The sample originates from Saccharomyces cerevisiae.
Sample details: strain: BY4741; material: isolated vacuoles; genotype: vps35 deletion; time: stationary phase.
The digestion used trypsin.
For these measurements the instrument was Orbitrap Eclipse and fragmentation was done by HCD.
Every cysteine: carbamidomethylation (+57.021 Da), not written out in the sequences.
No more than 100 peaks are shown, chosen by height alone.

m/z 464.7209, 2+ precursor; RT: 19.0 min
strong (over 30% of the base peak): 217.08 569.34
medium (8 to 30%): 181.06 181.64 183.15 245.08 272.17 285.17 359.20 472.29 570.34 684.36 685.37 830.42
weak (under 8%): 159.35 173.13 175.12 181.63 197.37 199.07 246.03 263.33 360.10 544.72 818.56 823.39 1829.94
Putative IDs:
1. DEDPLSPR (0.99)
Matched intensity: 75% | Bond coverage: 6 of 7 | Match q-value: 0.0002 | Measured neutral mass: 927.427 Da | Peptide ends: one end was not made by the enzyme
Peak labels:
- 175.12: y1
- 217.08: a2
- 245.08: b2
- 272.17: y2
- 285.17: y5^2+
- 359.20: y3
- 360.10: b3
- 472.29: y4
- 569.34: y5
- 570.34: y5 13C
- 684.36: y6
- 685.37: y6 13C